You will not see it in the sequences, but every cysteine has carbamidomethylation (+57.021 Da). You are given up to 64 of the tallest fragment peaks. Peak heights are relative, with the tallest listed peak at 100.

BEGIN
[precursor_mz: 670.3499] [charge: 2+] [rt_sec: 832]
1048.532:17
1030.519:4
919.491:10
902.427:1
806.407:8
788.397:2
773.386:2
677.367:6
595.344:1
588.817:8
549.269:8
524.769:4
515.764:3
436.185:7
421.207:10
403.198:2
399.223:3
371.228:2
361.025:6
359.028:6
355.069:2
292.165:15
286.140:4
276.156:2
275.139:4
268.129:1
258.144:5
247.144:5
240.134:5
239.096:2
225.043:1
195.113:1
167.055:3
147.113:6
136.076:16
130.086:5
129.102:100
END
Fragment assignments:
- y1 +K, 147.113
- y2 +E, 276.156
- y3 +C, 436.185
- y4 +L, 549.269
- y5 +K, 677.367
- y6 +E, 806.407
- y7 +L, 919.491
- y8 +E, 1048.532
- y8++, 524.769
- y9++ +K, 588.817
- b2 +YK, 292.165
- b3 +E, 421.207
- y1-H2O, 129.102
- y1-NH3, 130.086
- y2-H2O, 258.144
- y6-H2O, 788.397
- y8-H2O, 1030.519
- y8-H2O++, 515.764
- b2-NH3, 275.139
- b3-H2O, 403.198
- int KEL, 371.228
- imm Y, 136.076
Peptide call: YKELEKLCEK, 0.99
Modified residues: only the fixed ones | Molecular formula: C59H98N14O19S | Theoretical neutral mass: 1338.6853 Da | Explained intensity: 85% | Cleavages seen: 9 of 9 | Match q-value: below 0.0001 | From protein: Putative outer membrane protein (VSAL_I0165, B6EPC2) | Residues: 42-51 | Protein's organism: Aliivibrio salmonicida | Measured neutral mass: 1338.685 Da

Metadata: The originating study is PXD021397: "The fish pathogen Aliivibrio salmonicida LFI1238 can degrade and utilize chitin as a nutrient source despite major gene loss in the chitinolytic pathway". Source species: Aliivibrio salmonicida LFI1238. Experimental condition: strain: LFI1238; medium: minimal medium with 1% beta-chitin as sole carbon source; time: mid-exponential phase. Cleavage enzyme: trypsin. Fragment spectra were generated by HCD and measured on Q Exactive.